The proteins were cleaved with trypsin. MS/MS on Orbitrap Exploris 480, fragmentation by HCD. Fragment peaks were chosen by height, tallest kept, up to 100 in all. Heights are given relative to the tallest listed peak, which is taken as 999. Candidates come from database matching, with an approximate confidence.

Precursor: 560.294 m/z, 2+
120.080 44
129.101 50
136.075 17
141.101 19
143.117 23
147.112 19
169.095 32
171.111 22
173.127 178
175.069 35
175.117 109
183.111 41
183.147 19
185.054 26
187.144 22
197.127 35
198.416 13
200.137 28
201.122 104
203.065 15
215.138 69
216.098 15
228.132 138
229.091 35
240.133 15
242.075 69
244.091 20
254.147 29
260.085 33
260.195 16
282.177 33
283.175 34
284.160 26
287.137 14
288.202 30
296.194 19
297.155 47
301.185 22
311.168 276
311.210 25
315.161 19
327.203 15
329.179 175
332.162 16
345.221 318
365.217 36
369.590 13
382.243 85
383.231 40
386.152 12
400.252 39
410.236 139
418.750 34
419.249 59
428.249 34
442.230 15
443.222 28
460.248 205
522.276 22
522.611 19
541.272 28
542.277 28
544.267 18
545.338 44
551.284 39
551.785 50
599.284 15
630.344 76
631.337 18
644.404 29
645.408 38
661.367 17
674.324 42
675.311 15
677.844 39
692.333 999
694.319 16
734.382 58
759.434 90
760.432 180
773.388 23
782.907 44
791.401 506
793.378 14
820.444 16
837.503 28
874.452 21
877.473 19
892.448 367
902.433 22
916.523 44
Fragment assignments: 175.117 y1 | 288.202 y2 | 345.221 y3 | 460.248 y4 | 692.333 y6 | 791.401 y7 | 892.448 y8 | 228.132 b3 | 329.179 b4 | 428.249 b5 | 443.222 y4-NH3 | 544.267 y5-NH3 | 674.324 y6-H2O | 675.311 y6-NH3 | 773.388 y7-H2O | 311.168 b4-H2O | 410.236 b5-H2O | 541.272 b6-H2O | 200.137 a3 | 301.185 a4 | 400.252 a5 | 551.284 precursor-H2O++ | 143.117 internal-GL-CO | 171.111 internal-GL | 173.127 internal-TV-CO | 183.111 internal-TV-H2O | 187.144 internal-LT-CO | 197.127 internal-LT-H2O | 201.122 internal-TV | 215.138 internal-LT | 332.162 internal-TVM | 551.785 precursor-H2O++ 13C
Peptide: GGLTVMTN[Deamidated]GIR - almost certain, 99%
Elemental formula: C46H82N14O16S | Calculated mass: 1118.5754 Da | Explained intensity: 68% | Backbone bonds with an ion: 7 of 10 | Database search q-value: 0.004 | Precursor neutral mass: 1118.573 Da